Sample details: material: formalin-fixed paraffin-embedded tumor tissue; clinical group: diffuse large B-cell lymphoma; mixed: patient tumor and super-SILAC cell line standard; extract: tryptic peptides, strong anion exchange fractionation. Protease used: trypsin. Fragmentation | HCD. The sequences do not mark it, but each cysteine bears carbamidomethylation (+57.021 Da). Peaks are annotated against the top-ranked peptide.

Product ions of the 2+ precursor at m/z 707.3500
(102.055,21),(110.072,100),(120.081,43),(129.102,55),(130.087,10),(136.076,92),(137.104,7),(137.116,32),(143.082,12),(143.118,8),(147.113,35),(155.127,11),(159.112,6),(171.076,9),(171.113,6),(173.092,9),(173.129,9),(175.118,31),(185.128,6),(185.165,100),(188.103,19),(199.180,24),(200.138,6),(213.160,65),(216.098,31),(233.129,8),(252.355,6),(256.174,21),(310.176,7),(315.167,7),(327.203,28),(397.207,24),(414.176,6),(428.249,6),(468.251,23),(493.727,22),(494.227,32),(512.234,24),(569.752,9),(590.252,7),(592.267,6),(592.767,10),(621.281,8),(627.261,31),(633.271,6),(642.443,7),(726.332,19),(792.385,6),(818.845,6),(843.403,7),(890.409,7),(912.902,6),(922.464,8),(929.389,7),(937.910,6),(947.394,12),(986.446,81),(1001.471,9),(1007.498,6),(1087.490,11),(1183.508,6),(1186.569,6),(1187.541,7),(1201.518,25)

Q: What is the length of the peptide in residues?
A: Length: 12 residues.

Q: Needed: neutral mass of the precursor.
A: It comes to 1412.685 Da, via (m/z − 1.00728) × 2.

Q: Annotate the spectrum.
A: y1 +K at 147.113; y2 +Y at 310.176; y3 +S at 397.207; y4 +N(deam) at 512.234; y5 +D at 627.261; y6 +V at 726.332; y8 +PY at 986.446; y8++ at 493.727; y9 +T at 1087.490; b2 +LV at 213.160; b3 +N at 327.203; b4 +T at 428.249; y1-H2O at 129.102; y1-NH3 at 130.087; y4-H2O at 494.227; y10-H2O++ at 592.267; a2 at 185.165; NT-CO internal at 188.103; NT internal at 216.098; VNT internal at 315.167; Imm-Y at 136.076

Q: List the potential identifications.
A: LVNTPYVDN(deam)SYK (0.99)

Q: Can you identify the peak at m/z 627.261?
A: Ion: y5. m/z: 627.261. Corresponds to the last 5 residues (DNSYK), charge 1+.

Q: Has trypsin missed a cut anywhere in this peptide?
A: No missed sites.

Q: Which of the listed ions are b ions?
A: b2, b3 and b4.

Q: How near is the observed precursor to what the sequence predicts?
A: From the calculated m/z, 707.3485, an error of +2.2 ppm follows.